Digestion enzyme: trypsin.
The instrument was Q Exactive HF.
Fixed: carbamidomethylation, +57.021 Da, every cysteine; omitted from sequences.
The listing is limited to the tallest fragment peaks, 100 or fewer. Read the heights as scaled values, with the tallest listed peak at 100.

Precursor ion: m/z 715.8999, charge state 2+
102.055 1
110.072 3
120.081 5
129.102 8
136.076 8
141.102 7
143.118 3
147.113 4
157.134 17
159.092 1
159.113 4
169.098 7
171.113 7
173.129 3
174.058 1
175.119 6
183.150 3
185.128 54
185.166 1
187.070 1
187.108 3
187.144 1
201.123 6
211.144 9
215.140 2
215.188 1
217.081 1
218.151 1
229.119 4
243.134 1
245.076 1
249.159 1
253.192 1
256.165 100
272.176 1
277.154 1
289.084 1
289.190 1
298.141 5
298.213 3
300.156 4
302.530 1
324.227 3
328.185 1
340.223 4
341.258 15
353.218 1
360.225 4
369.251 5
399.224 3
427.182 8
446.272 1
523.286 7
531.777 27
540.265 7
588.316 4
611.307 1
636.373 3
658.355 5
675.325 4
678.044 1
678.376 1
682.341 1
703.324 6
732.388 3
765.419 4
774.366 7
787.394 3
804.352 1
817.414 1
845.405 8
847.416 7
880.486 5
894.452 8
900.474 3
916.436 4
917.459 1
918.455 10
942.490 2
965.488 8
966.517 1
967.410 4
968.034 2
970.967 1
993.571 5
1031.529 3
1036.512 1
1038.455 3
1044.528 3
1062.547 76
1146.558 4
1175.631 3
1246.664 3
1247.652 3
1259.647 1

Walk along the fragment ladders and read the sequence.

The precursor, m/z 715.8999 with charge state 2+, has neutral mass 1429.785 Da.

y series, read from the C-terminus, beginning at water plus a proton (19.018):
y1 147.113: +128.095 = K
y2 218.151: +71.038 = A
y3 289.190: +71.039 = A
y4 360.225: +71.035 = A
y5 523.286: +163.061 = Y
y6 636.373: +113.087 = L/I
y7 765.419: +129.046 = E
y8 894.452: +129.033 = E
y9 965.488: +71.036 = A
y10 1062.547: +97.059 = P
y11 1175.631: +113.084 = L/I
y12 1246.664: +71.033 = A
MH+ - last y ion: 184.13 = possibly A + L/I

b series read N-terminus first; origin at a proton (1.007):
b2 185.128: +184.121 = possibly A + L/I
b3 256.165: +71.037 = A
b4 369.251: +113.086 = L/I

So far the sequence reads {184.121}ALPAEELYAAAK, with masses in place of the unread parts. Each L may be isoleucine.

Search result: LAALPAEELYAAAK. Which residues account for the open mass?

The gap of 184.121 is LA, calculated 184.121.
Calculated mass 1429.782 Da; observed 1429.785 Da.

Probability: 0.99
Peak identities: 256.165 [b3] | 1062.547 [y10] | 185.128 [b2] | 531.777 [y10++] | 157.134 [a2] | 341.258 [a4] | 211.144 [internal LP] | 427.182 [internal PAEE] | 129.102 [y1-H2O] | 136.076 [immonium Y] | 894.452 [y8] | 965.488 [y9] | 540.265 [internal PAEEL] | 523.286 [y5] | 141.102 [internal PA-CO] | 169.098 [internal PA] | 201.123 [y2-NH3] | 298.141 [internal PAE] | 369.251 [b4] | 147.113 [y1] | 765.419 [y7] | 360.225 [y4] | 588.316 [y11++] | 636.373 [y6] | 1246.664 [y12] | 1175.631 [y11] | 1044.528 [y10-H2O] | 183.150 [internal LP-CO] | 215.140 [internal EL-CO] | 102.055 [immonium E] | 218.151 [y2] | 353.218 [internal AALP] | 289.190 [y3] | 243.134 [internal EL] | 249.159 [internal LY-CO] | 277.154 [internal LY]